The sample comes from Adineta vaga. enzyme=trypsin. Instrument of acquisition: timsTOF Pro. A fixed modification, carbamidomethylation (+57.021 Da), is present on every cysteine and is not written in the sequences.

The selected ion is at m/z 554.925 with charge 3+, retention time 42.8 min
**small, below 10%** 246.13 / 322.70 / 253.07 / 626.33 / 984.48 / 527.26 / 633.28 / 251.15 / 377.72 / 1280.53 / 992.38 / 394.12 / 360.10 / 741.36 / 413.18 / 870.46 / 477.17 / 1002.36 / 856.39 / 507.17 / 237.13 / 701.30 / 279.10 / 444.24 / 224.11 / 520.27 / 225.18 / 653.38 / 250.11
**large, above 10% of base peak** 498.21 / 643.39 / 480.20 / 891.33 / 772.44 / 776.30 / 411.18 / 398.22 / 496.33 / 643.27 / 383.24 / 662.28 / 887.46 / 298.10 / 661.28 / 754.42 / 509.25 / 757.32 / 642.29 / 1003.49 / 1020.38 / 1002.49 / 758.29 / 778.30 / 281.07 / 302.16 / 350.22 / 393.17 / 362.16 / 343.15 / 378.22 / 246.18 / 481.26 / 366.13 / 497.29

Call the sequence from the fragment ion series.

Since the precursor at m/z 554.925 has charge 3+, its neutral mass is 1661.753 Da.

For the y series, read from the C-terminus and start from water plus a proton (19.018):
y2 246.18: +227.16 = a gap that could be K + V
y3 383.24: +137.06 = H
y4 496.33: +113.09 = L/I
y5 643.39: +147.06 = F
y6 772.44: +129.05 = E
y7 887.46: +115.02 = D
y8 1002.49: +115.03 = D
Subtract the last y ion from the whole peptide (MH+): 660.27 = a stretch of undetermined residues

The b series is read from the N-terminus and starts from a proton (1.007):
b2 298.10: +297.09 = a gap that could be C(+57.02) + H
b3 411.18: +113.08 = L/I
b4 498.21: +87.03 = S
b5 661.28: +163.07 = Y
b6 776.30: +115.02 = D
b7 891.33: +115.03 = D
b8 1020.38: +129.05 = E
b10 1280.53: +260.15 = a gap that could be F + L/I
From the last b ion to the whole peptide (MH+ - H2O): 364.22 = a stretch of undetermined residues

Combined: <297.09>LSYDDEFLH<227.16>. These steps give only the mass of each gap. Leu and Ile weigh the same, so both are written L.

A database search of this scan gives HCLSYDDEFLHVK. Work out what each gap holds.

HC(cam) weighs 297.090, for the gap of 297.09.
VK weighs 227.163, for the gap of 227.16.
Calculated mass 1661.751 Da; observed 1661.753 Da.

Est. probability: 0.99
What each peak is: 498.21 is b4; 643.39 is y5; 480.20 is b4-H2O; 891.33 is b7; 772.44 is y6; 776.30 is b6; 411.18 is b3; 398.22 is int. FLH; 496.33 is y4; 643.27 is b5-H2O; 383.24 is y3; 887.46 is y7; 298.10 is b2; 661.28 is b5; 754.42 is y6-H2O; 1003.49 is y8 M+1; 1020.38 is b8; 1002.49 is y8; 758.29 is b6-H2O; 350.22 is int. LHV; 393.17 is b3-H2O; 246.18 is y2; 366.13 is int. SYD; 497.29 is int. FLHV; 984.48 is y8-H2O; 527.26 is int. EFLH; 633.28 is a5; 251.15 is int. LH; 377.72 is y6-H2O 2+; 1280.53 is b10; 992.38 is a8; 360.10 is int. DDE; 1002.36 is b8-H2O; 507.17 is int. DDEF; 237.13 is int. HV; 279.10 is int. YD; 444.24 is y7 2+